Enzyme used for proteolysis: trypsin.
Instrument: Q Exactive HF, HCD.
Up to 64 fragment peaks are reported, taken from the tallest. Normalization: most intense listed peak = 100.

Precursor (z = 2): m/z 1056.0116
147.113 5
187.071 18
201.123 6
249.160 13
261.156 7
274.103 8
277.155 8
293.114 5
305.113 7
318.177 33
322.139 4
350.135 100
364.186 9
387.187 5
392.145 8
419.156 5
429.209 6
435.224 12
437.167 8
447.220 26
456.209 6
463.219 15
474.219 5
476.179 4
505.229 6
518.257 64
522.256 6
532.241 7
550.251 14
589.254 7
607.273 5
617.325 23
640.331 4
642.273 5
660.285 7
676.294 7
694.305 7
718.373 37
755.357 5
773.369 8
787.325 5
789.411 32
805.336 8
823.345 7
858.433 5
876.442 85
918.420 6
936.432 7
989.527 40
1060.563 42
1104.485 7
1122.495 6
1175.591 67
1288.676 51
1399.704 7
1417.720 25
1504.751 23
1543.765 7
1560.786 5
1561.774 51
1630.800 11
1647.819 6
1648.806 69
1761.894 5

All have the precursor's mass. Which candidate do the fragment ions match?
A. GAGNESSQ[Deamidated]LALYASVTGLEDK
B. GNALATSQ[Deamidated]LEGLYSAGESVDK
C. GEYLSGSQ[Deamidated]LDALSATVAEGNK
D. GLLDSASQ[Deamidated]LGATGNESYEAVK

Final answer: C, GEYLSGSQ[Deamidated]LDALSATVAEGNK. Matched ions (b and y): 1 for A, 1 for B, 27 for C and 2 for D.

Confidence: 0.99
Annotation:
- b3, 350.135
- y9, 876.442
- y17, 1648.806
- y12, 1175.591
- y5, 518.257
- y16, 1561.774
- y13, 1288.676
- y11, 1060.563
- y10, 989.527
- y7, 718.373
- y3, 318.177
- y8, 789.411
- y4, 447.220
- y14, 1417.720
- y15, 1504.751
- y6, 617.325
- b2, 187.071
- b4, 463.219
- b5, 550.251
- internal YL-28, 249.160
- a4, 435.224
- y17-18, 1630.800
- internal YLS, 364.186
- internal YL, 277.155
- internal GSQ[Deamidated], 274.103
- b8-18, 805.336
- b7-18, 676.294
- b8, 823.345
- y16-18, 1543.765
- b5-18, 532.241
- y14-18, 1399.704
- y2, 261.156
- b7, 694.305
- b11-18, 1104.485
- b9, 936.432
- internal LS, 201.123
- b9-18, 918.420
- b11, 1122.495
- y4-18, 429.209
- a5, 522.256
- y18, 1761.894
- y1, 147.113
- y9-18, 858.433
- internal GSQ[Deamidated]L, 387.187
- b6, 607.273
- internal EY, 293.114
- a3, 322.139